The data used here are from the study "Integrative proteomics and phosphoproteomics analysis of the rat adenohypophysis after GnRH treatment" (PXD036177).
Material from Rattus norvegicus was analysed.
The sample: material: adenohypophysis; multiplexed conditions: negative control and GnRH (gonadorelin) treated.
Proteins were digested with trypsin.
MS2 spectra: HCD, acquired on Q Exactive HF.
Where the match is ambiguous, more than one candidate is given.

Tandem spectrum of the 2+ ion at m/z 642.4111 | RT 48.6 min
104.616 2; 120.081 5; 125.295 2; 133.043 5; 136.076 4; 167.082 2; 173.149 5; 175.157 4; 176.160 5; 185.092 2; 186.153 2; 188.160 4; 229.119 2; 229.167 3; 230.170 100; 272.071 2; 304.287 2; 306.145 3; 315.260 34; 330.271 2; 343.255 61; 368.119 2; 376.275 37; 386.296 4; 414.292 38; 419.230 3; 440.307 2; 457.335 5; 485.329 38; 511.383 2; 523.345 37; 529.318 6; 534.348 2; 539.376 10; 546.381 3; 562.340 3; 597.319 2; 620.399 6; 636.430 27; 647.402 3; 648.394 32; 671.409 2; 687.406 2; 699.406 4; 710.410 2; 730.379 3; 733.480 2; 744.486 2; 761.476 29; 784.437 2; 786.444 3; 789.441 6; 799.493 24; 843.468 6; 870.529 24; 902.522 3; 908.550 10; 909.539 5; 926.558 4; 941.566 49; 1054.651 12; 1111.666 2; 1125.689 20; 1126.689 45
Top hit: (+229.16)-IAAYLFK(+229.16), secure
Chemical formula: C58[13C]8H104N10[15N]2O13
Calculated monoisotopic mass: 1282.8055 Da
Precursor mass error: +1.7 ppm
Intensity explained: 74%
Protein's organism: Rattus norvegicus
Peak annotations: {"immonium F": 120.08, "immonium Y": 136.08, "cleaved tag": 230.17, "int(AAY)": 306.15, "a1": 315.26, "b1": 343.26, "y1": 376.28, "a2": 386.30, "b2": 414.29, "int(AAYL)": 419.23, "a3": 457.34, "b3": 485.33, "y2": 523.35, "a4": 620.40, "y3": 636.43, "b4": 648.39, "a5": 733.48, "b5": 761.48, "y4": 799.49, "y5": 870.53, "b6": 908.55, "y6": 941.57}